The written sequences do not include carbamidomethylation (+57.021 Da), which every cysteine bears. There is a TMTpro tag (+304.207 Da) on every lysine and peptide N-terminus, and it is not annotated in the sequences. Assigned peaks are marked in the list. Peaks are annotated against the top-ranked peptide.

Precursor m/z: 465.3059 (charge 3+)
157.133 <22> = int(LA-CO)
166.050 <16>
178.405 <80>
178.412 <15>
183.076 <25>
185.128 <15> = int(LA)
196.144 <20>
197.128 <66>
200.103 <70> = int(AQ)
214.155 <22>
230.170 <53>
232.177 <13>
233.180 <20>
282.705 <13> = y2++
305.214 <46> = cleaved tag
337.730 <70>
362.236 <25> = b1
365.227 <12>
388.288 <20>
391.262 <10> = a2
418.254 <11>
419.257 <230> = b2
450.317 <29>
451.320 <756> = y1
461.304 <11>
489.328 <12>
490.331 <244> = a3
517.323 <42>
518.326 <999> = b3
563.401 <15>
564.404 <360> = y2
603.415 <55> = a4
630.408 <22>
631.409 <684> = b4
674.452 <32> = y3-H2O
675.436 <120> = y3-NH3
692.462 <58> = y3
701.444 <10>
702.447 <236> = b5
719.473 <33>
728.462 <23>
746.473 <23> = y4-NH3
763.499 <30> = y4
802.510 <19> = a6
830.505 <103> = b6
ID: GGVLAQIK
Probability correct: 99%
PTMs: only the fixed ones; Formula: C51[13C]14H114N12[15N]4O16; Monoisotopic mass: 1392.8950 Da; Error: +0.6 ppm; Intensity explained: 87%; Bond coverage: 7 of 7; Observed mass: 1392.896 Da; Order not fixed by the main ion series: none

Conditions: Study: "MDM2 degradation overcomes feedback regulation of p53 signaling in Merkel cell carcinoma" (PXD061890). In terms of species, the sample is from Homo sapiens. Digestion of the proteins employed trypsin. MS2 spectra: HCD, acquired on Orbitrap Fusion Lumos.